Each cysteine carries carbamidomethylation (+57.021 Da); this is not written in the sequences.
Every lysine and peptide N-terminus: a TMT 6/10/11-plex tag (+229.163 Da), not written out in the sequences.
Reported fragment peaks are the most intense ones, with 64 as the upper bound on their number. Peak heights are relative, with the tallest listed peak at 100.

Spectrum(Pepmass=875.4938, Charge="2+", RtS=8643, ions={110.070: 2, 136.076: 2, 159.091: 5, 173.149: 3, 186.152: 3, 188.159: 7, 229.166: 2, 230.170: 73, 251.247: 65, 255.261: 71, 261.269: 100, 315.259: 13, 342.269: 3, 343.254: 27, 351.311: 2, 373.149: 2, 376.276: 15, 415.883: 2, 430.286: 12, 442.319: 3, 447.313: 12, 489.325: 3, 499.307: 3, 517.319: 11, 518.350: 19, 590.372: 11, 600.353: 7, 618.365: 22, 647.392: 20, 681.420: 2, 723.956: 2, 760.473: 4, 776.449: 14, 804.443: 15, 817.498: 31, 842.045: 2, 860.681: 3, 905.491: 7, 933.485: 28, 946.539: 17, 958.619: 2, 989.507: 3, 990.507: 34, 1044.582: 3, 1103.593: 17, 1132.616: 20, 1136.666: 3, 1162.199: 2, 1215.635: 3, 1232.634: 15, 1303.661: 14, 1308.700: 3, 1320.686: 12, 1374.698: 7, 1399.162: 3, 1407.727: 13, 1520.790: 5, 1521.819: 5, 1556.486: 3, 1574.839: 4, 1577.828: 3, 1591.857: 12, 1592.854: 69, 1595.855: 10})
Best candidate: LSSTWEGIEAAK
Certainty: 0.99
Error: +0.9 ppm; Matched intensity: 55%; Bonds covered: 11 of 11; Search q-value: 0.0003; From protein: Transaldolase (MGAL_10B014335, A0A8B6FQW6); Protein positions: 142-153; Species: Mytilus galloprovincialis
Interpreted peaks: 376.28 (y1) | 447.31 (y2) | 518.35 (y3) | 647.39 (y4) | 760.47 (y5) | 817.50 (y6) | 946.54 (y7) | 1132.62 (y8) | 1320.69 (y10) | 1407.73 (y11) | 343.25 (b1) | 430.29 (b2) | 517.32 (b3) | 618.37 (b4) | 804.44 (b5) | 933.49 (b6) | 990.51 (b7) | 1103.59 (b8) | 1232.63 (b9) | 1303.66 (b10) | 1374.70 (b11) | 499.31 (b3-H2O) | 600.35 (b4-H2O) | 315.26 (a1) | 489.33 (a3) | 590.37 (a4) | 776.45 (a5) | 905.49 (a6) | 373.15 (internal WEG) | 159.09 (imm W) | 230.17 (tag ion)

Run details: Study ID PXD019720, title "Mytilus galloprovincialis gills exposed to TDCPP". The biological source of the sample is Mytilus galloprovincialis. Experimental condition: run type: fraction series; material: gills; mixed conditions: control, solvent control (acetone) and TDCPP 10 µg/L at 7 and 28 days; extract: high pH reversed-phase peptide fraction; fraction: fraction 5. Digestion: trypsin. Acquisition was done on LTQ Orbitrap Elite.